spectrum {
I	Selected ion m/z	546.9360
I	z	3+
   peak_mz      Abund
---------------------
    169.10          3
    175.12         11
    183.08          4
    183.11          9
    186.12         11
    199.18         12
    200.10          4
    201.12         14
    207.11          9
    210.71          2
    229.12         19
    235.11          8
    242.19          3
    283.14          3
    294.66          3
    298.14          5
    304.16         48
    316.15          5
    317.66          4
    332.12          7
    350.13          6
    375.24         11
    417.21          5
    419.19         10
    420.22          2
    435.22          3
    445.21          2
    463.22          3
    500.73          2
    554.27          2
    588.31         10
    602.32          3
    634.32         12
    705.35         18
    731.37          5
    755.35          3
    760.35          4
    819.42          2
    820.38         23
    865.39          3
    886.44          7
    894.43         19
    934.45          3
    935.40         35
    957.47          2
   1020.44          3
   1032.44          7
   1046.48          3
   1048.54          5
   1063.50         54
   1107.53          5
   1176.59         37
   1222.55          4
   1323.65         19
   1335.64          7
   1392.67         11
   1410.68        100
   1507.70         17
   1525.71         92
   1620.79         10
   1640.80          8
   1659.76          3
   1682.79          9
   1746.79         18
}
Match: LDSFIKDDASKDER (almost certain)
Molecular formula: C69H111N19O27 | Calculated monoisotopic mass: 1637.7897 Da | Precursor error: -2.1 ppm | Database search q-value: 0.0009 | Protein: Putative Surface associated S-layer protein (NCAV_0188, A0A2K5AP17) | Location: 272-285 | Taxon: Candidatus Nitrosocaldus
Fragment assignments: {"y1": 175.12, "a2": 201.12, "SF-CO internal": 207.11, "b2": 229.12, "SF internal": 235.11, "IK internal": 242.19, "b3-H2O": 298.14, "y2": 304.16, "b3": 316.15, "y5^2": 317.66, "DSF-H2O internal": 332.12, "DSF internal": 350.13, "y3": 419.19, "a4": 435.22, "b4-H2O": 445.21, "b4": 463.22, "y5": 634.32, "y6": 705.35, "b7": 819.42, "y7": 820.38, "b8": 934.45, "y8": 935.40, "y9-NH3": 1046.48, "y9": 1063.50, "y10": 1176.59, "y11": 1323.65, "b12": 1335.64, "y12-H2O": 1392.67, "y12": 1410.68, "y13-H2O": 1507.70, "y13": 1525.71}

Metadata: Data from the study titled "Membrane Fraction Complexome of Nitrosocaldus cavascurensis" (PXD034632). Organism(s): Candidatus Nitrosocaldus cavascurensis. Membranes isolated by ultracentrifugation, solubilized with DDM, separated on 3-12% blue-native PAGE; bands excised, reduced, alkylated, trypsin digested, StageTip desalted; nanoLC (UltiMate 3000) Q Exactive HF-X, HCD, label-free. Experimental condition: material: cell membrane fraction; medium: freshwater medium with 1 mM ammonium chloride and 1 mM pyruvate; setting: bioreactor batch culture at 68 °C, pH 7.0; extract: n-dodecyl-beta-D-maltoside solubilized membrane proteins, blue-native PAGE gel bands. Proteolysis was carried out with trypsin. Charge deconvolution was applied to those fragments whose charge was readable.